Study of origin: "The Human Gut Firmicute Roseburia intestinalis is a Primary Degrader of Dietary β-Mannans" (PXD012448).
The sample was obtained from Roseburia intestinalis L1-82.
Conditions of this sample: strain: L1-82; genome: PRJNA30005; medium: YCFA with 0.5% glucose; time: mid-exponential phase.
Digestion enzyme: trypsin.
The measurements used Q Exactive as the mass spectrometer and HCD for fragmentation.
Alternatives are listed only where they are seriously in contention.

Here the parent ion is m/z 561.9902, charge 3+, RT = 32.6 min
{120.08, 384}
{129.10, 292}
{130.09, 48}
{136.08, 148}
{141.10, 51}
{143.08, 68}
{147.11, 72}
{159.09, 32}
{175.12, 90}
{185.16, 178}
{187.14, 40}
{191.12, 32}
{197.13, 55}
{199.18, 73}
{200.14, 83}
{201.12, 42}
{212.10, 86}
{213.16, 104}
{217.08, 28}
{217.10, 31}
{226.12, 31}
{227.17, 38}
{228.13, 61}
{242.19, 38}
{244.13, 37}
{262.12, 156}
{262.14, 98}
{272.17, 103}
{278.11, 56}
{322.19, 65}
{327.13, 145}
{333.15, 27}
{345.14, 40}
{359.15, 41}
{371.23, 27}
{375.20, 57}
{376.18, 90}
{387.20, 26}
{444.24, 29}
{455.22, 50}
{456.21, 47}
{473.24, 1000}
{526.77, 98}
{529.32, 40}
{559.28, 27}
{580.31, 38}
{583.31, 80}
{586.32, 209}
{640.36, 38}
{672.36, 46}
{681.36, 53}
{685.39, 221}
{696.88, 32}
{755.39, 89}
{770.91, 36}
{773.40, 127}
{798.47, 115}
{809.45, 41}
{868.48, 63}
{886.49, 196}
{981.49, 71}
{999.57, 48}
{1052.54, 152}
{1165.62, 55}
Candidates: {"LKESVDTLIVIPNDK": "high, 99%"}
Mods: none
Calculated monoisotopic mass: 1682.9455 Da
Explained intensity: 60%
Bonds covered: 11 of 14
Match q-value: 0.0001
Protein match: Cell division protein FtsZ (ftsZ, C7G7W9)
Measured neutral mass: 1682.949 Da
Peak assignments:
y1	147.11
y2	262.14
y3	376.18
y4	473.24
y5	586.32
y6	685.39
y7	798.47
b2	242.19
b3	371.23
b6	672.36
b7	773.40
b7^2+	387.20
b8	886.49
b9	999.57
y1-18	129.10
y1-17	130.09
y2-18	244.13
y3-17	359.15
y4-18	455.22
y4-17	456.21
b7-18	755.39
b8-18	868.48
int. IV-28	185.16
int. LI-28	199.18
int. PN	212.10
int. IV	213.16
int. ES	217.08
int. LI	227.17
int. PND	327.13
int. KESV	444.24